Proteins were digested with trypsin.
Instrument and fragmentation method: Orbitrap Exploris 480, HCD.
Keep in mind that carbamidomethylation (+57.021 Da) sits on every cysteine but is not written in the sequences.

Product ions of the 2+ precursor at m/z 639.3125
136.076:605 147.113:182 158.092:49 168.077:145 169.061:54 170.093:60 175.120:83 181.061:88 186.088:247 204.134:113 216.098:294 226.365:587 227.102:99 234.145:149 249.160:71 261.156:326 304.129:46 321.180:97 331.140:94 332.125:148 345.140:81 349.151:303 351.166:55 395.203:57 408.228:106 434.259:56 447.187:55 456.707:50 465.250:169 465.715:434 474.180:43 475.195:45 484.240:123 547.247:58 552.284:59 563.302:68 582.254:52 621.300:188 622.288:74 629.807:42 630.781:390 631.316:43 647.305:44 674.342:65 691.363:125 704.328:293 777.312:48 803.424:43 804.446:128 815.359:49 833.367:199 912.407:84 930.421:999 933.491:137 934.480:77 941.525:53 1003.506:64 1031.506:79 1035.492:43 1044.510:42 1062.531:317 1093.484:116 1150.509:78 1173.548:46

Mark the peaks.
y1 +K (147.113) | y2 +S (234.145) | y4 +SL (434.259) | y5 +E (563.302) | y6 +Q (691.363) | y7 +I (804.446) | y8 +E (933.491) | y9 +E (1062.531) | b2 +SQ (216.098) | b3 +E (345.140) | b4 +E (474.180) | y6-NH3 (674.342) | y9-H2O (1044.510) | y10-NH3 (1173.548)

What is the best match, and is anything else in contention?
SQEEIQESLSK [very high, 99%]

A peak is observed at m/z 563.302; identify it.
m/z 563.302 represents y5, namely the last 5 residues (ESLSK), charge 1+.

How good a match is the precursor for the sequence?
The calculated m/z is 639.3146, so the error is -3.3 ppm.